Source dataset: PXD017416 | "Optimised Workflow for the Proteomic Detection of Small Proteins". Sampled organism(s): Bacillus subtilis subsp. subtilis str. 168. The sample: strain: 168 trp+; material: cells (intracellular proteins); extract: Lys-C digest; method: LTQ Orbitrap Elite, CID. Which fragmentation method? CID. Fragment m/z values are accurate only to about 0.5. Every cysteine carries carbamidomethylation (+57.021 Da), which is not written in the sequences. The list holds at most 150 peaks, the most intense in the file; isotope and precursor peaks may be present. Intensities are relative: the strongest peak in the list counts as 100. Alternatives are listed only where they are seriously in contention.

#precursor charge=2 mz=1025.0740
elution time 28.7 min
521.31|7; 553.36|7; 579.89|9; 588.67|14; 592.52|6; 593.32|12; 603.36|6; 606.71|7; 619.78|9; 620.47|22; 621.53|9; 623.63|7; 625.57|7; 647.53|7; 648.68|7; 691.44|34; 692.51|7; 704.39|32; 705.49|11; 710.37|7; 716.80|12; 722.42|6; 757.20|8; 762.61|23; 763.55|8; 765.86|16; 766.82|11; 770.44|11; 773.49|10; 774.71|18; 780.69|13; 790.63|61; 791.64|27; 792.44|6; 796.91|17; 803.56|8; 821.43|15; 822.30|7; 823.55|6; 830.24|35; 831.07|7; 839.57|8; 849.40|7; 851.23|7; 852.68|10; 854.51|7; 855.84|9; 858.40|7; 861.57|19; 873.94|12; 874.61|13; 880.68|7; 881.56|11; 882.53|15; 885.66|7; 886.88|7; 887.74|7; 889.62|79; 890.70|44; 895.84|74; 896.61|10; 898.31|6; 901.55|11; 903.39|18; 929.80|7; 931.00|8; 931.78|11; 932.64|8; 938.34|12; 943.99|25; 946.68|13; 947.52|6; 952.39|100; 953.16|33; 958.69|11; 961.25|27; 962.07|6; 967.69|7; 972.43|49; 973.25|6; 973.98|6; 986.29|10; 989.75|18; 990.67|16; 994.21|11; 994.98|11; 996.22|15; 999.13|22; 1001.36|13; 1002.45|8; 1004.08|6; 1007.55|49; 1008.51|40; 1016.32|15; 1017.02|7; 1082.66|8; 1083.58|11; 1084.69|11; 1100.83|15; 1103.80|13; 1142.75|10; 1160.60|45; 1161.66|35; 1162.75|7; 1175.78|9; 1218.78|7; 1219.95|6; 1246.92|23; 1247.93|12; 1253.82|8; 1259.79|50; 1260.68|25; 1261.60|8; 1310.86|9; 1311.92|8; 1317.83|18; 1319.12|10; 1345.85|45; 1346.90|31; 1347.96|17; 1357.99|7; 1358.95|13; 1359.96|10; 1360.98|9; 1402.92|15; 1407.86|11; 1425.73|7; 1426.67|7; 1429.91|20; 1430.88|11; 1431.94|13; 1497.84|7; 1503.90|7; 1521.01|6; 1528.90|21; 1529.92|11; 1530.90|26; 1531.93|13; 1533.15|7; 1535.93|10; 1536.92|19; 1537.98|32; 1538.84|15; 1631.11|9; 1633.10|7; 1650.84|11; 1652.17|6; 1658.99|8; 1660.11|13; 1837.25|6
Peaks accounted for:
647.53: y5
704.39: y6
803.56: y7
874.61: y8
1103.80: y11
1160.60: y12
1259.79: y13
1358.95: y14
1429.91: y15
1528.90: y16
521.31: b5
620.47: b6
691.44: b7
790.63: b8
889.62: b9
946.68: b10
1175.78: b13
1246.92: b14
1345.85: b15
1402.92: b16
1530.90: b17
1658.99: b18
830.24: b18^2
895.84: b19^2
952.39: b20^2
603.36: b6-NH3
773.49: b8-NH3
592.52: a6
762.61: a8
861.57: a9
1218.78: a14
1317.83: a15
1016.32: parent-H2O^2
621.53: b6+i
692.51: b7+i
705.49: y6+i
791.64: b8+i
890.70: b9+i
947.52: b10+i
1161.66: y12+i
1247.93: b14+i
1260.68: y13+i
1346.90: b15+i
1359.96: y14+i
1430.88: y15+i
1529.92: y16+i
1531.93: b17+i
Candidate sequences:
#1 GRGLHVAVVGATGAVGQQMLK (confident, 99%)
PTMs: none
Error: +1.0 ppm
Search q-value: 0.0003
From protein: Aspartate-semialdehyde dehydrogenase (asd, Q04797)
Location: 2-22
Organism: Bacillus subtilis
Observed mass: 2048.133 Da
Residues whose order the peaks leave open: G1-H5, A11-G13